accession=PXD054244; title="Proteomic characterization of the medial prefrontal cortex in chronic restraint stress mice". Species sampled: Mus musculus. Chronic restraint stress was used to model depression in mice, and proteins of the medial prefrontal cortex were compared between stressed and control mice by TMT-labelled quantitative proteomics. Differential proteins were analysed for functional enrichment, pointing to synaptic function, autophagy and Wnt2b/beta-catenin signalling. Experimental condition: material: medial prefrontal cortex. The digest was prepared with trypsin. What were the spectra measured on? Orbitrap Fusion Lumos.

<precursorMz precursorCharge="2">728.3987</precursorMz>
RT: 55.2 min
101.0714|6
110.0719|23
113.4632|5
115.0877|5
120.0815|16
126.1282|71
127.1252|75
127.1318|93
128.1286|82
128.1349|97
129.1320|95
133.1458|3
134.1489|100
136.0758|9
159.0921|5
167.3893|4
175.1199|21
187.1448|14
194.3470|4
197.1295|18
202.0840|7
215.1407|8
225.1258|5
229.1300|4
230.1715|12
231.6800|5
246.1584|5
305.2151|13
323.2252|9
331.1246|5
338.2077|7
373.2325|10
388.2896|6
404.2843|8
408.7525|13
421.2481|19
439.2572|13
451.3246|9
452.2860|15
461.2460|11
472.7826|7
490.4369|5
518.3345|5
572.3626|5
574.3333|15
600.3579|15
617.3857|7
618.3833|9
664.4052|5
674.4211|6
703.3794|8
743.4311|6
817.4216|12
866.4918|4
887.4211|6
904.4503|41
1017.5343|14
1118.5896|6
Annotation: 175.1199 = y1; 246.1584 = y2; 461.2460 = y4; 574.3333 = y5; 703.3794 = y6; 817.4216 = y7; 904.4503 = y8; 1017.5343 = y9; 1118.5896 = y10; 225.1258 = b2; 338.2077 = b3; 439.2572 = b4; 229.1300 = y2-NH3; 887.4211 = y8-NH3; 421.2481 = b4-H2O; 197.1295 = a2; 101.0714 = Imm-Q
Sequence: Q(-nh3)LLTLSNELSQAR - moderate
Neutral mass: 1454.783 Da